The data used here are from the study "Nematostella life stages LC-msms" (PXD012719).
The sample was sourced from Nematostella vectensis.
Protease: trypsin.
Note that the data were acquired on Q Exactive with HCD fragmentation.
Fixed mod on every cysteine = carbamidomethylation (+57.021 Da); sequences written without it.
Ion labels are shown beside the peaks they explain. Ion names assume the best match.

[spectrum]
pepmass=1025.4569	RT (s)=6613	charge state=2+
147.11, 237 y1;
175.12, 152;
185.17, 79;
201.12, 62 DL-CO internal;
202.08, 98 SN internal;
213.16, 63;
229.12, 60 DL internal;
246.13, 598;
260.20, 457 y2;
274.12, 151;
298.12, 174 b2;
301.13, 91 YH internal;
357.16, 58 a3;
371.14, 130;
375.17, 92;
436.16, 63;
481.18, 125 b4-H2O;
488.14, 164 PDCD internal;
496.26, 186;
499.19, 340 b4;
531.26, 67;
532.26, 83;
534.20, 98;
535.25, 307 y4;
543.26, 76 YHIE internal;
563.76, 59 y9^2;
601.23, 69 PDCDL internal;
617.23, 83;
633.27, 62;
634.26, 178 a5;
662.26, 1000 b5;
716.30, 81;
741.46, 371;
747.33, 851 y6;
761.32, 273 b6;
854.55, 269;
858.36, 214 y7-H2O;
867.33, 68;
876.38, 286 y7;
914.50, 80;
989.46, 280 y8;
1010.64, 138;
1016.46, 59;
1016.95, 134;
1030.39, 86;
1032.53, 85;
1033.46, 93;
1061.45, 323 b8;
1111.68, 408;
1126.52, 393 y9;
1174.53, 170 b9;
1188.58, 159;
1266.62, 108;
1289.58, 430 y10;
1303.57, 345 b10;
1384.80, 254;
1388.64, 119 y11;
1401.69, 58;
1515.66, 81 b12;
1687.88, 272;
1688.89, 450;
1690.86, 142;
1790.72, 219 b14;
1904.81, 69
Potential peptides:
* (pyro)-QWSNYVYHIEPDCDLK, probability 0.99
Precursor mass error: +2.6 ppm
Backbone bonds with an ion: 11 of 15
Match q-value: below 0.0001
Observed mass: 2048.899 Da
Order not shown by the fragments: Q1-W2, S3-N4, P11-D12, C13-D14